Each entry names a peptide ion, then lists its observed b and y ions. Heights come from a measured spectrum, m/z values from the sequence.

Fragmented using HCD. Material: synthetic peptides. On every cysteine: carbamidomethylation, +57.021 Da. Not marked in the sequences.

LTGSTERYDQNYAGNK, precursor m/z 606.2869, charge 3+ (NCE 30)
852.385, 59.0 [y15++]
801.861, 100.0 [y14++]
794.379, 3.0 [y7]
773.350, 9.0 [y13++]
729.834, 6.0 [y12++]
679.310, 4.0 [y11++]
666.321, 2.0 [y6]
614.789, 2.0 [y10++]
552.278, 3.0 [y5]
389.214, 5.0 [y4]
318.177, 6.0 [y3]
261.156, 3.0 [y2]
215.139, 13.0 [b2]
147.113, 4.0 [y1]

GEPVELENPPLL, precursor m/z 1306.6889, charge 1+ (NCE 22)
1175.594, 16.0 [b11]
1120.625, 11.0 [y10]
1062.510, 1.0 [b10]
965.457, 17.0 [b9]
924.504, 3.0 [y8]
868.405, 41.0 [b8]
795.461, 4.0 [y7]
754.362, 10.0 [b7]
625.319, 3.0 [b6]
553.334, 19.0 [y5]
512.235, 2.0 [b5]
439.292, 100.0 [y4]
342.239, 1.0 [y3]

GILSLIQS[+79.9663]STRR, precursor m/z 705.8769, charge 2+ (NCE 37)
371.229, 38.0 [b4]
284.197, 48.0 [b3]
175.119, 100.0 [y1]
171.113, 49.0 [b2]

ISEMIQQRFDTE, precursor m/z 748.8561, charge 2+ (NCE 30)
1248.604, 39.0 [b10]
1133.577, 9.0 [b9]
1036.506, 64.0 [y8]
986.509, 15.0 [b8]
923.422, 100.0 [y7]
830.408, 5.0 [b7]
795.363, 59.0 [y6]
702.349, 7.0 [b6]
675.330, 21.0 [b11++]
667.305, 53.0 [y5]
624.806, 13.0 [b10++]
574.291, 19.0 [b5]
511.203, 5.0 [y4]
493.758, 5.0 [b8++]
462.215, 10.0 [y7++]
461.206, 56.0 [b4]
364.135, 6.0 [y3]
330.166, 4.0 [b3]
249.108, 55.0 [y2]
201.123, 6.0 [b2]
148.060, 42.0 [y1]

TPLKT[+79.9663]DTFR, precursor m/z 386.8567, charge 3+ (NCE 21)
847.371, 2.9 [y6]
719.276, 1.4 [y5]
621.301, 20.3 [b5]
538.262, 13.0 [y4]
529.258, 100.0 [y8++]
480.731, 37.7 [y7++]
440.287, 5.8 [b4]
424.189, 10.1 [y6++]
423.235, 13.0 [y3]
368.667, 2.9 [b6++]
322.187, 10.1 [y2]
312.192, 1.4 [b3]
311.154, 14.5 [b5++]
199.108, 8.7 [b2]
175.119, 4.3 [y1]

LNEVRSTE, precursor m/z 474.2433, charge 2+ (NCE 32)
834.395, 100.0 [y7]
720.352, 90.0 [y6]
591.310, 53.0 [y5]
492.241, 36.0 [y4]
357.177, 8.0 [b3]
249.108, 2.0 [y2]
228.134, 24.0 [b2]
148.060, 15.0 [y1]

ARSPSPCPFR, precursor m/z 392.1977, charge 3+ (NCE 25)
756.346, 2.0 [b7]
676.324, 33.0 [y5]
579.271, 16.0 [y4]
499.262, 77.0 [b5]
419.240, 100.0 [y3]
378.677, 8.0 [b7++]
338.665, 47.0 [y5++]
322.187, 3.0 [y2]
315.178, 7.0 [b3]
298.661, 9.0 [b6++]
290.139, 1.0 [y4++]
250.135, 6.0 [b5++]
228.146, 3.0 [b2]
210.124, 9.0 [y3++]
206.619, 2.0 [b4++]
175.119, 12.0 [y1]
158.092, 2.0 [b3++]

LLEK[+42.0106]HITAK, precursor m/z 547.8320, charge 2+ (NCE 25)
981.573, 11.0 [y8]
948.551, 10.0 [b8]
877.514, 10.0 [b7]
868.489, 100.0 [y7]
776.466, 19.0 [b6]
739.446, 30.0 [y6]
663.382, 12.0 [b5]
569.341, 30.0 [y5]
526.324, 7.0 [b4]
491.290, 66.0 [y8++]
434.748, 50.0 [y7++]
432.282, 10.0 [y4]
370.227, 1.0 [y6++]
356.218, 7.0 [b3]
319.198, 25.0 [y3]
227.175, 40.0 [b2]
218.150, 11.0 [y2]
147.113, 14.0 [y1]

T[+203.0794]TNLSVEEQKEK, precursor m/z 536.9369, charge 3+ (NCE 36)
1203.622, 27.0 [y10]
1089.579, 25.0 [y9]
976.495, 100.0 [y8]
889.463, 36.0 [y7]
790.394, 37.0 [y6]
661.352, 15.0 [y5]
652.838, 11.0 [y11++]
602.314, 14.0 [y10++]
545.293, 7.0 [y9++]
532.309, 13.0 [y4]
488.751, 6.0 [y8++]
404.250, 20.0 [y3]
276.155, 10.0 [y2]
147.113, 10.0 [y1]

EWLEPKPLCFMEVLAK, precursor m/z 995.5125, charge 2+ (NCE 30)
1560.723, 6.0 [b12]
1432.769, 61.0 [y12]
1300.639, 6.0 [b10]
1207.621, 65.0 [y10]
837.952, 6.0 [y14++]
837.454, 4.0 [y7]
830.399, 5.0 [b13++]
780.865, 19.0 [b12++]
716.888, 49.0 [y12++]
650.823, 5.0 [b10++]
604.314, 7.0 [y10++]
558.256, 20.0 [b4]
430.302, 17.0 [y4]
429.213, 49.0 [b3]
331.234, 39.0 [y3]
316.129, 100.0 [b2]
218.150, 57.0 [y2]
147.113, 27.0 [y1]

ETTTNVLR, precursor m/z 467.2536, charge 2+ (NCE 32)
804.457, 13.0 [y7]
703.410, 96.0 [y6]
602.362, 86.0 [y5]
501.314, 100.0 [y4]
387.271, 42.0 [y3]
301.685, 3.0 [y5++]
288.203, 50.0 [y2]
231.098, 8.0 [b2]
175.119, 35.0 [y1]